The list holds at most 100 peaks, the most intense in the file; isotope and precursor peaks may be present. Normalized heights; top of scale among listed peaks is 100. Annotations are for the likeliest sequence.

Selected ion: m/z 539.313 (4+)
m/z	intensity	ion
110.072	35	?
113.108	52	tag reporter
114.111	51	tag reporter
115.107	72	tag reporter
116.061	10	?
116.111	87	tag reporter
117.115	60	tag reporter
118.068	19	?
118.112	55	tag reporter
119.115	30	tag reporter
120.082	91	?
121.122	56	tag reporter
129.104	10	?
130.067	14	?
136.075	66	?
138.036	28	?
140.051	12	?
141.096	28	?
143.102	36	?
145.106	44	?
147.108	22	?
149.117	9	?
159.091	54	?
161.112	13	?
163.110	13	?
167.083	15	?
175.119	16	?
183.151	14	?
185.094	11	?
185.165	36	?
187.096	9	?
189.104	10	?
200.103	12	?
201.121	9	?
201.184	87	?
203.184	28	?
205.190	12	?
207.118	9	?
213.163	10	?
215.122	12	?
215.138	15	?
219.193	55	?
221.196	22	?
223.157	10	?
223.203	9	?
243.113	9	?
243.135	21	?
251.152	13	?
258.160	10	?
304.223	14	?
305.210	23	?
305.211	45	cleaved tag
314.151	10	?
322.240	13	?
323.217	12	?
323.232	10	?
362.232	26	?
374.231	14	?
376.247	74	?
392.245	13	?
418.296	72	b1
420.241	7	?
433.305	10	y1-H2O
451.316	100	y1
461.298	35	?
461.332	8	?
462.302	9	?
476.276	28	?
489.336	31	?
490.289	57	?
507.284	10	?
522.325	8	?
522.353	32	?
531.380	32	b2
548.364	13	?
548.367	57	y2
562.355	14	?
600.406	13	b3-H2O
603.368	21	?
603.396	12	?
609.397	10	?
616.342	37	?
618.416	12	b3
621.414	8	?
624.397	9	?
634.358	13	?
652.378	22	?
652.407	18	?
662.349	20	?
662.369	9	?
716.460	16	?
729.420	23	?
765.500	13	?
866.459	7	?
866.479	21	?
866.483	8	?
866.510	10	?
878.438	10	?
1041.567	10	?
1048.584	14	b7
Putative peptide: [+304.2054]-LLSSTNQPSFINPK[+304.2054]
Confidence in the match: 90%
Other possibilities: -
Theoretical neutral mass: 2153.2306 Da; Share of listed intensity explained: 32%; Bonds covered: 6 of 13; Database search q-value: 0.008; Protein match: ATP-dependent 6-phosphofructokinase (PFK, A0A445BU22); Protein positions: 443-456

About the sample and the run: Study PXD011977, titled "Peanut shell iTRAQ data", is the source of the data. Source species: Arachis hypogaea. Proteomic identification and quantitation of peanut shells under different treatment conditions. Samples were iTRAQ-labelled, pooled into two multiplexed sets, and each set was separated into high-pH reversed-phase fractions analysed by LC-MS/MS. The digestion used trypsin. Acquisition was done on TripleTOF 5600.